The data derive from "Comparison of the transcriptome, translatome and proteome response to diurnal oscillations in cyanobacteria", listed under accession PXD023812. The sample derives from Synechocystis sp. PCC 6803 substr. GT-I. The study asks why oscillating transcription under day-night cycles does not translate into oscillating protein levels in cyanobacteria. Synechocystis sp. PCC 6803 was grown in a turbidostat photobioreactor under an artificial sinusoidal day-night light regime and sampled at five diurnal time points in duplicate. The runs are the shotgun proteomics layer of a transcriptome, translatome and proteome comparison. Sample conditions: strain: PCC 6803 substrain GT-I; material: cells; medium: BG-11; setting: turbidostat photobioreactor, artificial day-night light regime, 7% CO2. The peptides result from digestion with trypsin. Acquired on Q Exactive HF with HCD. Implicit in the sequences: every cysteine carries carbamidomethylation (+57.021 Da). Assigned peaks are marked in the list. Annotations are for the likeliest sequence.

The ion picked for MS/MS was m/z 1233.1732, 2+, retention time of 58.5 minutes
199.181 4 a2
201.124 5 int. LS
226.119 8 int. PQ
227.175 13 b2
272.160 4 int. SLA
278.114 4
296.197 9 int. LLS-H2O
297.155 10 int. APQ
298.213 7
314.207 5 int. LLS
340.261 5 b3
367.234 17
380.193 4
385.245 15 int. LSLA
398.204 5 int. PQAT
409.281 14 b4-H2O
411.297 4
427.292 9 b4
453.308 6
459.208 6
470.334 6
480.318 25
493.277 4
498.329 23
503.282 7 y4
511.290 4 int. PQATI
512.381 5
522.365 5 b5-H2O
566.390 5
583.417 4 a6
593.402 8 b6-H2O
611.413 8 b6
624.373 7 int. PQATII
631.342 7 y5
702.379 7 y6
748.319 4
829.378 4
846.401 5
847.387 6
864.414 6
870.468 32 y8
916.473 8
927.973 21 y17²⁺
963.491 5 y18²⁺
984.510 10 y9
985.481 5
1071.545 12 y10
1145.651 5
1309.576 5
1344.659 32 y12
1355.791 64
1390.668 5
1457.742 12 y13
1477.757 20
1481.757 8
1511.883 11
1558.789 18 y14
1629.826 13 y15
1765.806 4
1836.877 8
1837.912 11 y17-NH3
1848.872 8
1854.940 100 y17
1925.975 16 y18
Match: LLLSLAPQATIICSNPAAQNLEK (very strong, 99%)
Mods: only the fixed ones
Calculated monoisotopic mass: 2464.3359 Da
Mass error: -1.7 ppm
Source protein: Putative diflavin flavoprotein A 3 (dfa3, P74373)
Protein positions: 119-141
Taxon: Synechocystis sp.
Precursor neutral mass: 2464.332 Da